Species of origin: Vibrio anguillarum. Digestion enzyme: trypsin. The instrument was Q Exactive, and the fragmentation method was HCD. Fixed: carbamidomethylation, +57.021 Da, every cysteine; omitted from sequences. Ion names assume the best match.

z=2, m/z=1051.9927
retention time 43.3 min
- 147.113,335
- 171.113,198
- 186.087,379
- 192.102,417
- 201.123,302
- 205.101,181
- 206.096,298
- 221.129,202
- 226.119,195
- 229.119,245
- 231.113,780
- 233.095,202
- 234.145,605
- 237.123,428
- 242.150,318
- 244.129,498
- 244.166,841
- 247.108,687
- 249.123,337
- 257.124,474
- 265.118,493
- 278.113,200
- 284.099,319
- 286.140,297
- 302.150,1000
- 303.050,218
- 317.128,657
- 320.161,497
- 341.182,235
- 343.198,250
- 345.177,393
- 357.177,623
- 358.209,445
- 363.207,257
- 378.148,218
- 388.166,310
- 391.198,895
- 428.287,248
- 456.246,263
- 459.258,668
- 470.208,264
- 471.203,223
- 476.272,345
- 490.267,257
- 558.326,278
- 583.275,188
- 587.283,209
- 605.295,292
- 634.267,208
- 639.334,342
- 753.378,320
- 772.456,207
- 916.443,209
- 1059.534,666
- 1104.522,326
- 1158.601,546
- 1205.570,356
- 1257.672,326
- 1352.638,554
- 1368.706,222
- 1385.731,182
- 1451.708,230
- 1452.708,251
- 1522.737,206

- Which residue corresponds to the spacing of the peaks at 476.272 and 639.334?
  Gap of 163.062 observed, consistent with residue mass 163.063 for tyrosine (Y).

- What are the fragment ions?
  m/z 147.113: y_1
m/z 234.145: y_2
m/z 237.123: a_2
m/z 247.108: b_2-H2O
m/z 257.124: GQA internal
m/z 265.118: b_2
m/z 317.128: MGQ internal
m/z 345.177: y_3-H2O
m/z 378.148: b_3-H2O
m/z 388.166: MGQA internal
m/z 476.272: y_4
m/z 634.267: b_6-H2O
m/z 639.334: y_5
m/z 753.378: y_6
m/z 916.443: y_7
m/z 1104.522: y_9
m/z 1205.570: y_10
m/z 1352.638: y_11
m/z 1451.708: y_12
m/z 1452.708: y_12 13C
m/z 1522.737: y_13

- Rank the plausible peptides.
  #1 YTMGQAVFTSTYNYLESK	0.99
Another precursor seems to contribute: FTAAVDIQVVGDDLTVTNPK, charge 2, m/z 1052.05; its peaks: y_2 244.166, b_2 249.123, b_3 320.161, y_3 358.209, b_4 391.198, y_4 459.258, b_5 490.267, y_5 558.326, b_6 605.295, y_7 772.456, y_10 1059.534, y_11 1158.601, y_12 1257.672, y_13 1385.731